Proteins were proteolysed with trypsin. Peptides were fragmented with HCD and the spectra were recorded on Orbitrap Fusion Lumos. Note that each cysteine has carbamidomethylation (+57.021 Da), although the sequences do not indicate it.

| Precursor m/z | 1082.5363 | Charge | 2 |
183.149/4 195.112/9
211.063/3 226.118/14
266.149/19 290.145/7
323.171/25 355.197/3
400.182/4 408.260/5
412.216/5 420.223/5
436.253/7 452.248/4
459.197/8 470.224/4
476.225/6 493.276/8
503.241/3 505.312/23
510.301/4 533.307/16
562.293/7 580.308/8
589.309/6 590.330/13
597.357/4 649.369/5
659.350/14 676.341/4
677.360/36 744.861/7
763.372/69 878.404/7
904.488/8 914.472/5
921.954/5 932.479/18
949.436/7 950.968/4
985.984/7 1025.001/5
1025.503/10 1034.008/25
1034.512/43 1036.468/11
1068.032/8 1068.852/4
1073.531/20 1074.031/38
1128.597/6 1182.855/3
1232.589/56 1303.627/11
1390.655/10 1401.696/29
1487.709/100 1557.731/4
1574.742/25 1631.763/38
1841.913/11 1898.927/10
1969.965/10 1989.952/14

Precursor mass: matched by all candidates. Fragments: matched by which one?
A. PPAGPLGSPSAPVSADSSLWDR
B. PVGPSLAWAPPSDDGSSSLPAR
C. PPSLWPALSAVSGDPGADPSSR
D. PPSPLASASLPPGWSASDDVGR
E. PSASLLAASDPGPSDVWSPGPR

Candidate A: PPAGPLGSPSAPVSADSSLWDR. A count of matched b and y ions gives 29 for A, 3 for B, 4 for C, 4 for D and 2 for E.

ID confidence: confident
Peak identities: 290.15: y2 +DR | 476.23: y3 +W | 589.31: y4 +L | 676.34: y5 +S | 763.37: y6 +S | 878.40: y7 +D | 949.44: y8 +A | 1036.47: y9 +S | 1232.59: y11 +PV | 1303.63: y12 +A | 1390.66: y13 +S | 1487.71: y14 +P | 1574.74: y15 +S | 1631.76: y16 +G | 1841.91: y18 +PL | 1898.93: y19 +G | 1969.97: y20 +A | 1034.01: y21++ +P | 195.11: b2 +PP | 266.15: b3 +A | 323.17: b4 +G | 420.22: b5 +P | 533.31: b6 +L | 590.33: b7 +G | 677.36: b8 +S | 932.48: b11 +PSA | 1128.60: b13 +PV | 1401.70: b16 +SAD | 1989.95: b21 | 459.20: y3-NH3 | 1025.00: y21-H2O++ | 1025.50: y21-NH3++ | 659.35: b8-H2O | 914.47: b11-H2O | 505.31: a6 | 649.37: a8 | 904.49: a11 | 1073.53: prec-H2O++ | 1074.03: prec-NH3++ | 226.12: int. PAG | 355.20: int. PLGS | 436.25: int. PAGPL | 452.25: int. PLGSP | 470.22: int. PVSAD | 493.28: int. PAGPLG | 1034.51: y21++ M+1